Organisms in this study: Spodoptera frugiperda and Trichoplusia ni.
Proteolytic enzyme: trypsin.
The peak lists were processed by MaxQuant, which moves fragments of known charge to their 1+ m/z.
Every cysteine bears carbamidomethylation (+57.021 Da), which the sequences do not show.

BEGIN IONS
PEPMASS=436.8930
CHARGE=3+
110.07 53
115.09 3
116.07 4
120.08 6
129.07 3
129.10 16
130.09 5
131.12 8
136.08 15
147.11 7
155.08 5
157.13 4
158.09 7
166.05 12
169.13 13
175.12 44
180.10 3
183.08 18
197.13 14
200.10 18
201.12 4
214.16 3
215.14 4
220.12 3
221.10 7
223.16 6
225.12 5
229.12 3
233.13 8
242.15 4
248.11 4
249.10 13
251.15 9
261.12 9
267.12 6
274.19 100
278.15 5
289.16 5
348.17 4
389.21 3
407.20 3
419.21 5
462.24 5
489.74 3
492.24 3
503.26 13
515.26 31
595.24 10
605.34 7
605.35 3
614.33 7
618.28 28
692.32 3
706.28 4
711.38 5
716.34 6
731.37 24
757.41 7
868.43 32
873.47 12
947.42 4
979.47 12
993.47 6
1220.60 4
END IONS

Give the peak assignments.
y1 = 175.12, y2 = 274.19, y4 = 503.26, y5 = 618.28, y6 = 731.37, y7 = 868.43, b2 = 200.10, y1-NH3 = 158.09, y8-NH3 = 979.47, y8-H2O^2 = 489.74, y10-NH3 = 1220.60, b2-NH3 = 183.08, internal LD-CO = 201.12, internal QL-CO = 214.16, internal HL-CO = 223.16, internal LD = 229.12, internal QL = 242.15, internal HL = 251.15, immonium H = 110.07

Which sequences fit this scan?
AQLQHLDNDVR, very high

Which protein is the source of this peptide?
Exportin-6 (LOC118268752, A0A9R0DYI6, Spodoptera frugiperda), residues 432 to 442 (other genes whose proteins hold it: 1).